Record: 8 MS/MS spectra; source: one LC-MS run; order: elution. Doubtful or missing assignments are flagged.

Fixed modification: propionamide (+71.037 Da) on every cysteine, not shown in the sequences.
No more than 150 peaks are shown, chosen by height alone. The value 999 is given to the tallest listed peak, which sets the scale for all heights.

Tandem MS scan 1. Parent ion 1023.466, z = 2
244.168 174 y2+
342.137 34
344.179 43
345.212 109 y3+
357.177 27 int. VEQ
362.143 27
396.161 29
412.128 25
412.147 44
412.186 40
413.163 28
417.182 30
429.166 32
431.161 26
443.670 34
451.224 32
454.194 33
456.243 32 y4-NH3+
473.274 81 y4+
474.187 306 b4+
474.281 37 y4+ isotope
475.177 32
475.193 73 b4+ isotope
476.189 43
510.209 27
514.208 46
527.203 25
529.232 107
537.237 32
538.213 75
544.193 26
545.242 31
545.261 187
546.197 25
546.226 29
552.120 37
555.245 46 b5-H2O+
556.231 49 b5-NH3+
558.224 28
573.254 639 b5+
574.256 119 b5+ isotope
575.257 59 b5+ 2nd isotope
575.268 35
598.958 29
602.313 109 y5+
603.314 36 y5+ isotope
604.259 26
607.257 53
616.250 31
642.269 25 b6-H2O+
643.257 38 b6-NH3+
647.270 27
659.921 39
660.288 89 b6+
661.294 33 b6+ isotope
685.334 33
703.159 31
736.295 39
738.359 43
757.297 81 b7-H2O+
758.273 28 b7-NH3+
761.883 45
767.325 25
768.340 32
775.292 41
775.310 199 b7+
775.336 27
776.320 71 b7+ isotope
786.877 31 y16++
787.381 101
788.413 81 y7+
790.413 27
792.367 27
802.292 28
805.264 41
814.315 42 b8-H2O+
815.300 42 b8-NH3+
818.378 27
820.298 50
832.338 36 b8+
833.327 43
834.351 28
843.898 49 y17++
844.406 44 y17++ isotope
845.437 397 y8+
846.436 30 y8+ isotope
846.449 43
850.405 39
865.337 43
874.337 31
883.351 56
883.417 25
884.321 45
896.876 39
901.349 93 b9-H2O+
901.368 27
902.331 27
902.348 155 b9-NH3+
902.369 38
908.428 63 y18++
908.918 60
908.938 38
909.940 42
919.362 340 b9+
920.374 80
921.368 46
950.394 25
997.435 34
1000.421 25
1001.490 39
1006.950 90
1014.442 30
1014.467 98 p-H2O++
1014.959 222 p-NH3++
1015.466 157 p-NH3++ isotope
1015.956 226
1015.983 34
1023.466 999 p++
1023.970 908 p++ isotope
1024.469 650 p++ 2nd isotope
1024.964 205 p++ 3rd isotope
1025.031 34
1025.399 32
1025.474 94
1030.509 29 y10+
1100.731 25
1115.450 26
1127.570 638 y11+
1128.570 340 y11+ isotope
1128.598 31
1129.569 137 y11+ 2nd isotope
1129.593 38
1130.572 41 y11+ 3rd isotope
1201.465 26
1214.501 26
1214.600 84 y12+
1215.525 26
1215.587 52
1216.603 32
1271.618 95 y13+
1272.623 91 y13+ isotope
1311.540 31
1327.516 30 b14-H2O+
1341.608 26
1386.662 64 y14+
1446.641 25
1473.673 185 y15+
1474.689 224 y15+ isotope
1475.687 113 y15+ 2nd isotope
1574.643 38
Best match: TEENVSDGSPNAGSVEQTPK - confident, 99%

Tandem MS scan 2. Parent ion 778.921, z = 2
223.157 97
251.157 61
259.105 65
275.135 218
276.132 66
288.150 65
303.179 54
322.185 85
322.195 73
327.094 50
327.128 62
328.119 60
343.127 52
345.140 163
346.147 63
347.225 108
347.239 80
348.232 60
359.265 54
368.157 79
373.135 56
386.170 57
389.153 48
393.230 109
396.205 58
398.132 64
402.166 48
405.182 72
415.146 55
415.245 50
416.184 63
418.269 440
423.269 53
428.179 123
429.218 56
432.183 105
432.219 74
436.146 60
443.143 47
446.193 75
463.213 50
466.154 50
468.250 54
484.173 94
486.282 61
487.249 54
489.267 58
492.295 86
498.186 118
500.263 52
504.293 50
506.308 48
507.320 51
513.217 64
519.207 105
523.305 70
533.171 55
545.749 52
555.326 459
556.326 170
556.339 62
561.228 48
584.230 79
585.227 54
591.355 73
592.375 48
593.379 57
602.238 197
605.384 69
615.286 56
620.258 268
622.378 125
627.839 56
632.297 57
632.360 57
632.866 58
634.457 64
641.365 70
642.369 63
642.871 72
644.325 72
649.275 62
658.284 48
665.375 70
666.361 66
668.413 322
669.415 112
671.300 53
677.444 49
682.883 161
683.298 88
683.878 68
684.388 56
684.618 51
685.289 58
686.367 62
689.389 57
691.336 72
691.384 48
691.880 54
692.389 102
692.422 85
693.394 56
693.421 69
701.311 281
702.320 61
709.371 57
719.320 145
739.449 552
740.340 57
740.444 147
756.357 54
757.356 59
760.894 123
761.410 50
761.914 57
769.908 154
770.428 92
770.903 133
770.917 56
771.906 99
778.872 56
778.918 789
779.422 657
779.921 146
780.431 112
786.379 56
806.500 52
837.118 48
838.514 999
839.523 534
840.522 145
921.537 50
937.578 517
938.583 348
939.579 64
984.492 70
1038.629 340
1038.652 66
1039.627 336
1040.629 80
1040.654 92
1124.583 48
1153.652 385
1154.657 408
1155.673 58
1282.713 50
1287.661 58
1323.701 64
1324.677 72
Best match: unassigned

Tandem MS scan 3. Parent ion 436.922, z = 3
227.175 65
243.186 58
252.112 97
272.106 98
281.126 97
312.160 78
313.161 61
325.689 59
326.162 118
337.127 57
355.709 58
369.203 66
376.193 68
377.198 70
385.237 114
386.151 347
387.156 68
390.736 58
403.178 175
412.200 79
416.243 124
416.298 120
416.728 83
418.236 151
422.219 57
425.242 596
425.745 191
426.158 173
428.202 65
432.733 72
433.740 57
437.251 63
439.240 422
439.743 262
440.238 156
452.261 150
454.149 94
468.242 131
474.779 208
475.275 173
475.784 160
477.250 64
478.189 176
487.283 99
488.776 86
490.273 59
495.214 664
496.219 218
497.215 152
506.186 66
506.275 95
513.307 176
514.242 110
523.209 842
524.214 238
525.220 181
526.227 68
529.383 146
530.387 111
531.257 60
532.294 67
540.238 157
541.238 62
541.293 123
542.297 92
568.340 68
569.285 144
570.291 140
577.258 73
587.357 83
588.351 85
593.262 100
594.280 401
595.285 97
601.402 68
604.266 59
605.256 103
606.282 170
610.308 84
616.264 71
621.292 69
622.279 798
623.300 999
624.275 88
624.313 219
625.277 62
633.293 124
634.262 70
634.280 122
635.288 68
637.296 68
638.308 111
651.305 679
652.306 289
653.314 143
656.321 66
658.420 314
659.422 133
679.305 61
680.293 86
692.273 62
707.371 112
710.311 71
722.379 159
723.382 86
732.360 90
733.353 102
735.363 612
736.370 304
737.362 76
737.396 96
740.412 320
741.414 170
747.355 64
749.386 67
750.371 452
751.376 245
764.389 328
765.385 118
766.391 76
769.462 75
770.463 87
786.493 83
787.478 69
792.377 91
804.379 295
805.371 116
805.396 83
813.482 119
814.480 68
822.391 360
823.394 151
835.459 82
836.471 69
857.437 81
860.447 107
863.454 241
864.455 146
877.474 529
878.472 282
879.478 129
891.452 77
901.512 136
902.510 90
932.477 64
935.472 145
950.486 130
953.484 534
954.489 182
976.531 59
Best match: unknown

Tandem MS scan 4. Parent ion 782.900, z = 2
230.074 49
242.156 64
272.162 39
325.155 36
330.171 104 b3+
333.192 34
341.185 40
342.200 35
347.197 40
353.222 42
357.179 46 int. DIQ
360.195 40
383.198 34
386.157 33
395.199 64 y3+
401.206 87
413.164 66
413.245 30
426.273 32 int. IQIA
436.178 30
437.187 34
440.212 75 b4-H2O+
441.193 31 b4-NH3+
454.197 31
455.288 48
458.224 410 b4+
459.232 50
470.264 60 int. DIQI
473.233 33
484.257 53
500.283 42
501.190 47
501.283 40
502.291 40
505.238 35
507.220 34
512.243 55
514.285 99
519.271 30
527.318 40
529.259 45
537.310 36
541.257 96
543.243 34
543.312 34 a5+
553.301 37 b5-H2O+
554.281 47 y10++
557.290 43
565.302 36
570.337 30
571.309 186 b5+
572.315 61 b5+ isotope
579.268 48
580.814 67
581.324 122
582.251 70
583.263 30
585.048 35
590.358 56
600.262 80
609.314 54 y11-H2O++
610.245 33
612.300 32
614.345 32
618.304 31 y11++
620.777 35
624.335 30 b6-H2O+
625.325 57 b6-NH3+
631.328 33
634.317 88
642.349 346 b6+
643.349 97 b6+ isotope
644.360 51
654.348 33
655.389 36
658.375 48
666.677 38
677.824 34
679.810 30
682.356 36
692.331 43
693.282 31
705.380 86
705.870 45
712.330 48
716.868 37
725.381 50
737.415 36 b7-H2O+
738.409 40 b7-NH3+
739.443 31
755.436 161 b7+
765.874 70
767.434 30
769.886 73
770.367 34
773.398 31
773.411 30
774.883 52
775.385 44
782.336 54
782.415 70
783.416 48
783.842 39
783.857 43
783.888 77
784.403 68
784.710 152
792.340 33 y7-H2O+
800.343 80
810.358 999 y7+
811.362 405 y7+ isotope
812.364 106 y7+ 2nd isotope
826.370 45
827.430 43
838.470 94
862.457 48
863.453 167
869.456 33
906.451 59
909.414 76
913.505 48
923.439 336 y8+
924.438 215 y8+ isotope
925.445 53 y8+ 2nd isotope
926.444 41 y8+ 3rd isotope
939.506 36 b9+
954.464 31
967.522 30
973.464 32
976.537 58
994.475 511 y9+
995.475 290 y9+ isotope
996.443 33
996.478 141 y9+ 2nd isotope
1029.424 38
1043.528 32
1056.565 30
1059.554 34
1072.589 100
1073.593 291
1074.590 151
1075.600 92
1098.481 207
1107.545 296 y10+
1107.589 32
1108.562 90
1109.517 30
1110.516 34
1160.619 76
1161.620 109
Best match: TDIQIALPSGCYGR - confident, 99%

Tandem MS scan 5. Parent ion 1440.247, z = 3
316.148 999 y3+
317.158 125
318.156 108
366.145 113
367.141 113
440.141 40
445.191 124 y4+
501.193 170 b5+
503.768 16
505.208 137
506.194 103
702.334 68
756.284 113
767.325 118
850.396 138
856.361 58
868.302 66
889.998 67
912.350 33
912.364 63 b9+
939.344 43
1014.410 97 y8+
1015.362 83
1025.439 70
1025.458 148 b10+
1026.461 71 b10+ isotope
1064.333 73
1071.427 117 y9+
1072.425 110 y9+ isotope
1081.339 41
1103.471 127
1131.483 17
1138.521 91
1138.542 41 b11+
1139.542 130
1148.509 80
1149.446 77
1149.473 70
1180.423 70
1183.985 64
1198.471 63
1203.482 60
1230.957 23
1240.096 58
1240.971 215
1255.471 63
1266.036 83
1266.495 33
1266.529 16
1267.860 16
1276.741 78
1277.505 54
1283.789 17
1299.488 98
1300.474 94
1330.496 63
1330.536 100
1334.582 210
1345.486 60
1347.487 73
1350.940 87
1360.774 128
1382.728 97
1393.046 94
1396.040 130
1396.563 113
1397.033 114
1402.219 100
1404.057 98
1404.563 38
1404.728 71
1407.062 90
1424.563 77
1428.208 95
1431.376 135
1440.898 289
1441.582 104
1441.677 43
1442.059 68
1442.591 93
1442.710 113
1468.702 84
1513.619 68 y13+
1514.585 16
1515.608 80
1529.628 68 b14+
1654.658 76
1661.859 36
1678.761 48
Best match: NEEGAPQEGILEDM[+15.9949]PVDPDNEAYEM[+15.9949]PSEEGYQDYEPEA - fairly confident, 90%

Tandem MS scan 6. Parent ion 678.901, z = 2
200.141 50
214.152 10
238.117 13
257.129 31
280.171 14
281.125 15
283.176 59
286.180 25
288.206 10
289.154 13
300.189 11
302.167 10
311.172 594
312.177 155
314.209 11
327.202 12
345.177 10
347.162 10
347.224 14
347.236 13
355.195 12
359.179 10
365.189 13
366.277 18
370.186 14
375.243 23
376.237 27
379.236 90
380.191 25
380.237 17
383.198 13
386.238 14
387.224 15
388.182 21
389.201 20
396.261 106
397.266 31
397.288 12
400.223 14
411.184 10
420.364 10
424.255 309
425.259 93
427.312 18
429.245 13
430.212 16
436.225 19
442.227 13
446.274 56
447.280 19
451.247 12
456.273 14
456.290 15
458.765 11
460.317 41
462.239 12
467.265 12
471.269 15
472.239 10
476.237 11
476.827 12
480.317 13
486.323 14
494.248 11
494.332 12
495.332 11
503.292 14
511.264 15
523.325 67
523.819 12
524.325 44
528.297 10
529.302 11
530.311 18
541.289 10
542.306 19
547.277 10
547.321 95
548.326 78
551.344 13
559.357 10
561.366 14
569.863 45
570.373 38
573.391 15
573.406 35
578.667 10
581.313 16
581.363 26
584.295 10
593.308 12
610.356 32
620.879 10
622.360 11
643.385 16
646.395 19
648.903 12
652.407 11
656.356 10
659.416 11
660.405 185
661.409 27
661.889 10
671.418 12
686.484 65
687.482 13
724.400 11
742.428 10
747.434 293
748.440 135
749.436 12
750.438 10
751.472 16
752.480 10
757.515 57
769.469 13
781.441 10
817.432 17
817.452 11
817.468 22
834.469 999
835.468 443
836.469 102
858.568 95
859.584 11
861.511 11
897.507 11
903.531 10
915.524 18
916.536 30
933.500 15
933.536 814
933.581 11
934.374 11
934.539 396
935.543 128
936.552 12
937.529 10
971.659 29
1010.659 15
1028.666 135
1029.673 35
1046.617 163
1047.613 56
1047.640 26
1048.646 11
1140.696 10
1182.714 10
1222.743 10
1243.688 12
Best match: unknown

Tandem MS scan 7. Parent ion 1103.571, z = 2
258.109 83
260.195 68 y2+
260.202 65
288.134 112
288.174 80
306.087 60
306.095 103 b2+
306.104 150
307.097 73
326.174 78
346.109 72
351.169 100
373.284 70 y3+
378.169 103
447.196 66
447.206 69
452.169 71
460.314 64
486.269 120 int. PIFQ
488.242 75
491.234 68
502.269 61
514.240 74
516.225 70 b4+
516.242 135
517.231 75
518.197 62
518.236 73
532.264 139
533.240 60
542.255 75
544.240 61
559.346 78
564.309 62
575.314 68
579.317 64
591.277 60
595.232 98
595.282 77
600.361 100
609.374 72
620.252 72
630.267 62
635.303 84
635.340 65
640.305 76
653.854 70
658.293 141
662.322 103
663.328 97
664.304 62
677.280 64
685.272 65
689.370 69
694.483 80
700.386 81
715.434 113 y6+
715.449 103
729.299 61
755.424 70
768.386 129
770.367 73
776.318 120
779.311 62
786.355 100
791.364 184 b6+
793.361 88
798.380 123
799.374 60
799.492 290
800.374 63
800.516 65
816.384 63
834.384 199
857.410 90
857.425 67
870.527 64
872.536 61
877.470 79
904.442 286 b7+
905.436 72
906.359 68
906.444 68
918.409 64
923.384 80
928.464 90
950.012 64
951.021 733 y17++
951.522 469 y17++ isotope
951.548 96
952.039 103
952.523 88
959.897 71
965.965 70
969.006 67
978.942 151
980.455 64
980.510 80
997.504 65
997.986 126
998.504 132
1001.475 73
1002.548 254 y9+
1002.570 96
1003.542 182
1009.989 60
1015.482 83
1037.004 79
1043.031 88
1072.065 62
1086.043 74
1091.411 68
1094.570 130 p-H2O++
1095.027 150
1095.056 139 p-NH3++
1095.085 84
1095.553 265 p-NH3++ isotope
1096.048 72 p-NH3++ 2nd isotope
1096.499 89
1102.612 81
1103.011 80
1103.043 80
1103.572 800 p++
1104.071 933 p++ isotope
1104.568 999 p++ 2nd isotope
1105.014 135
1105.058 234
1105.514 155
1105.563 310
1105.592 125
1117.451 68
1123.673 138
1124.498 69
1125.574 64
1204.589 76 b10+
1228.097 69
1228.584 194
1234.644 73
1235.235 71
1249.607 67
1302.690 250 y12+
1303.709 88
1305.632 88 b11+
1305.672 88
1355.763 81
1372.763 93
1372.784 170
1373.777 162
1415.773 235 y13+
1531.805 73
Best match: MCPIFQISNVTGENLDLLK - confident, 99%
Probable co-eluting peptide: TWTLCGTPEYLAPEIILSK, charge 2, m/z 1103.59; its peaks: 288.134 -> b2+ | 460.314 -> y4+ | 502.269 -> b4+ | 799.492 -> y7+ | 834.384 -> b7+ | 870.527 -> y8+

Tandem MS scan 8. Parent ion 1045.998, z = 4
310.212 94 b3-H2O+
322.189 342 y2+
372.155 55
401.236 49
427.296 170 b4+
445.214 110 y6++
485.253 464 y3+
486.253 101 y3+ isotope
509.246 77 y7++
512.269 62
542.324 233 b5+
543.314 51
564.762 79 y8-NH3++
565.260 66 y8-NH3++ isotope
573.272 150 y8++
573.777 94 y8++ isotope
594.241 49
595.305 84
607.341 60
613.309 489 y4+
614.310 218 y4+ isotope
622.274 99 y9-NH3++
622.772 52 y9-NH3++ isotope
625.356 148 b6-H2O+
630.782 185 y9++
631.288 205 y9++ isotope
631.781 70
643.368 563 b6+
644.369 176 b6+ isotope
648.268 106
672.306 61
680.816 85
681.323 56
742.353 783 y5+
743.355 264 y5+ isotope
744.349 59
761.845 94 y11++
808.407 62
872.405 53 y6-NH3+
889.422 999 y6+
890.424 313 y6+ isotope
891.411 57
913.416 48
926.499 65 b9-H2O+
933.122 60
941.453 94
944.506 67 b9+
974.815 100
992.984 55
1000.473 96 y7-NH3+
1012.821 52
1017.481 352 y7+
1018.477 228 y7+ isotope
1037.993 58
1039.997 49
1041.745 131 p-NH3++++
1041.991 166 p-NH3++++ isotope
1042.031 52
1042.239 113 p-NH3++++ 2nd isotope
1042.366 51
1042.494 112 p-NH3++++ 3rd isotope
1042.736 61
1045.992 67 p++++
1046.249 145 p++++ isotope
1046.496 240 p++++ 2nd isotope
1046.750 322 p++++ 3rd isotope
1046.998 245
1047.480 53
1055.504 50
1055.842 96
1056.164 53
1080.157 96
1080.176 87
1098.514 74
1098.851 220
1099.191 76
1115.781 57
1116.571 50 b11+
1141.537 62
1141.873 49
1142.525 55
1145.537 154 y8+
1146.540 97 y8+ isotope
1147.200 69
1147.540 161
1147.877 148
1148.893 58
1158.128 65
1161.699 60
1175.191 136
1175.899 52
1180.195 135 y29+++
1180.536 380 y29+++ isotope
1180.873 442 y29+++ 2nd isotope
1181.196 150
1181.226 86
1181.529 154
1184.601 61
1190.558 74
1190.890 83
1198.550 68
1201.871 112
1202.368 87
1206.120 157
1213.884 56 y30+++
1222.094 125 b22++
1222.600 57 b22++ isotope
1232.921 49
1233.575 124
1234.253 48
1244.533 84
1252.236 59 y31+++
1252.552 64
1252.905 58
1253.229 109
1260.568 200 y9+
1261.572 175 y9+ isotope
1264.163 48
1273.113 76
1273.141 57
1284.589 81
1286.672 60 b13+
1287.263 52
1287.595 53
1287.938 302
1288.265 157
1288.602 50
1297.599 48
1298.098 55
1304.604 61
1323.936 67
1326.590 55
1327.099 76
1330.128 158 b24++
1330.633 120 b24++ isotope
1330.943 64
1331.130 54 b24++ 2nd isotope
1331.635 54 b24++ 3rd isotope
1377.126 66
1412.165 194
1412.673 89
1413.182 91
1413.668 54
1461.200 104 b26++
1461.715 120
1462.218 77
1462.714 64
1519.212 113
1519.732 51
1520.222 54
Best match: LTIVDTPGFGDAVNNTECWKPITDYVDQQFEQYFR - fairly confident, 90%

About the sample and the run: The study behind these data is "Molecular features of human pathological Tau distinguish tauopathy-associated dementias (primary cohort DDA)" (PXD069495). The sample was sourced from Homo sapiens. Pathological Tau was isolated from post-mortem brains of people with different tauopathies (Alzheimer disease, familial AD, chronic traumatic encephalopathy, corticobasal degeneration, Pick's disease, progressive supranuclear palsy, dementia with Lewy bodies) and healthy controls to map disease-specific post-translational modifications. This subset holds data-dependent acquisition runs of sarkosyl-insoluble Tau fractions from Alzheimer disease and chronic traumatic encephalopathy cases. Sample conditions: material: cerebral cortex; clinical group: Alzheimer disease; extract: sarkosyl-insoluble fraction. Cleavage enzyme: trypsin. Instrument = timsTOF Pro.